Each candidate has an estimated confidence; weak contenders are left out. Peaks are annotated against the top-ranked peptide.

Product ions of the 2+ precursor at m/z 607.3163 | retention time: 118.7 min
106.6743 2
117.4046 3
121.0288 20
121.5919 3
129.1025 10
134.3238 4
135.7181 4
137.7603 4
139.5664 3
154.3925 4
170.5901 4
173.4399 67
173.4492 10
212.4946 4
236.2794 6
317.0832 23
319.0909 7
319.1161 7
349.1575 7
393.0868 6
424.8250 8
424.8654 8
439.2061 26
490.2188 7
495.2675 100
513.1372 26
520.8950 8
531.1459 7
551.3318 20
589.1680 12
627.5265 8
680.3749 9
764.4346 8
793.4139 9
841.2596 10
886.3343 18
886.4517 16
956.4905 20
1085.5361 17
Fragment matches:
y1-H2O+	129.10
y4+	551.33
y5+	680.37
y7+	956.49
y8+	1085.54
Proposed peptides:
#1 KEFEEFTRK: high, 90%
Modified residues: none | Formula: C55H84N14O17 | Explained intensity: 14% | Bonds covered: 4 of 8 | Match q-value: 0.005 | Taxon: Homo sapiens | Residues whose order the peaks leave open: F3-E4, F6-K9

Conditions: In terms of species, the sample is from Homo sapiens. Digestion protocol: none (no protease). Analysis was carried out on Orbitrap Fusion.